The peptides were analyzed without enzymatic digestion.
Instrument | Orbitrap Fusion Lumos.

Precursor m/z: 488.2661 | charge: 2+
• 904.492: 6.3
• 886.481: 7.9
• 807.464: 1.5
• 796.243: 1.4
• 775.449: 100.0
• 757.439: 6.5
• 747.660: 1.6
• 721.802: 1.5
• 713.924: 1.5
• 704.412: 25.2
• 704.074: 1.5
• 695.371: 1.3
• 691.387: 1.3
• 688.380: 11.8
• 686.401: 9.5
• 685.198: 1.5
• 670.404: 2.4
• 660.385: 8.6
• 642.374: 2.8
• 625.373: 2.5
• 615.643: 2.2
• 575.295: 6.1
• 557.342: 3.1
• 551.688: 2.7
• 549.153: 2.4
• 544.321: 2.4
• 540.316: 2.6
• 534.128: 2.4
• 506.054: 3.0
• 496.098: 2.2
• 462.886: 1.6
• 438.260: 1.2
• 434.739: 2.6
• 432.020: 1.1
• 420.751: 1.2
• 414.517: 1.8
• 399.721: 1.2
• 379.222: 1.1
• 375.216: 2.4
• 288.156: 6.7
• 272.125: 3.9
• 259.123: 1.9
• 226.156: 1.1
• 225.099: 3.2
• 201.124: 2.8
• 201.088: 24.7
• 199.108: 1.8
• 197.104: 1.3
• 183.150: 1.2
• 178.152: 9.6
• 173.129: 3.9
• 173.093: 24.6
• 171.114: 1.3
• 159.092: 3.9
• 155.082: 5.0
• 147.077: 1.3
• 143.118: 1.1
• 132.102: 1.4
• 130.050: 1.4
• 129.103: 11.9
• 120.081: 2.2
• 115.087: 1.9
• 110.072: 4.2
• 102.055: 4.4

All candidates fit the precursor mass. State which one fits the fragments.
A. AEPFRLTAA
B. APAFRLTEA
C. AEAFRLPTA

It's C: AEAFRLPTA. The b and y ions that match come to 4 for A, 4 for B and 10 for C.

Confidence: 99%
What each peak is:
imm. E 102.055
imm. F 120.081
int(PT-CO) 171.114
a2 173.093
int(PT) 199.108
b2 201.088
b3 272.125
y3 288.156
int(AFR) 375.216
y7-H2O²⁺ 379.222
b8-H2O²⁺ 434.739
y5-NH3 540.316
y5 557.342
b5 575.295
a6 660.385
y6-H2O 686.401
b6 688.380
y6 704.412
y7-H2O 757.439
y7 775.449
b8 886.481
y8 904.492